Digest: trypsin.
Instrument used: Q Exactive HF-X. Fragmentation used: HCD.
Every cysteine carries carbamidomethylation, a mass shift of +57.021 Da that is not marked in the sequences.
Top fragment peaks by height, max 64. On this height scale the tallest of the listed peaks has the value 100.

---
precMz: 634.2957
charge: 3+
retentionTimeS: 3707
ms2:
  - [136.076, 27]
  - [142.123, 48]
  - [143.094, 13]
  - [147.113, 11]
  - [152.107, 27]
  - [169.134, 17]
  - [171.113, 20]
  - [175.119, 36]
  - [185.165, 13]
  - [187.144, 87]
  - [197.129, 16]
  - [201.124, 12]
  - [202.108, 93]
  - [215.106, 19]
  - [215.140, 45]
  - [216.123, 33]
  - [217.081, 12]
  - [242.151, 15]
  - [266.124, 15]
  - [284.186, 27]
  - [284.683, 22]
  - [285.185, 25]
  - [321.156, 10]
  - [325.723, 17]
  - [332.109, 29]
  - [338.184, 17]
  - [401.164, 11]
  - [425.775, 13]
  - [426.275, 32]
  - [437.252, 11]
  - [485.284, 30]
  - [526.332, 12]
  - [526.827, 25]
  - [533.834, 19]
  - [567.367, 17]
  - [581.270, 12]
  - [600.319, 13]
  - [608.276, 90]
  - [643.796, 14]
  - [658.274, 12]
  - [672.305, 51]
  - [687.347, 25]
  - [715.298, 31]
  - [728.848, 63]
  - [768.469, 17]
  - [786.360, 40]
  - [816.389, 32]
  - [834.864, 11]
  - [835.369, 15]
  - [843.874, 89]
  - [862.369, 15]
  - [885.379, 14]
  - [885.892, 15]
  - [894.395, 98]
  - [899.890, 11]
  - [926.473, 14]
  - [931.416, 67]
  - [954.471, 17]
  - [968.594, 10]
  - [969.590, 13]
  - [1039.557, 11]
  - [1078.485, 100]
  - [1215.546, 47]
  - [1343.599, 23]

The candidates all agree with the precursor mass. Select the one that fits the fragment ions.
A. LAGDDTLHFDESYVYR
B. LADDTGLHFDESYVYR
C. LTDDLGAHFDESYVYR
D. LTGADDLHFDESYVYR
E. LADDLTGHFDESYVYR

Final answer: C, LTDDLGAHFDESYVYR. Number of matched b and y ions: 12 for A, 11 for B, 18 for C, 13 for D and 11 for E.

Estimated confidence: confident, 99%
Interpreted peaks: y1 (175.119), y2 (338.184), y3 (437.252), y4 (600.319), y5 (687.347), y6 (816.389), y7 (931.416), y8 (1078.485), y9 (1215.546), y9^2 (608.276), y10^2 (643.796), y11 (1343.599), y11^2 (672.305), y12^2 (728.848), y13^2 (786.360), y14^2 (843.874), y15^2 (894.395), b2 (215.140), y2-17 (321.156), y14-18^2 (834.864), y14-17^2 (835.369), y15-17^2 (885.892), b2-18 (197.129), a2 (187.144), LG internal (171.113), TD internal (217.081), LGA internal (242.151), GAH internal (266.124), TDD internal (332.109), DDLG internal (401.164), Y immonium (136.076)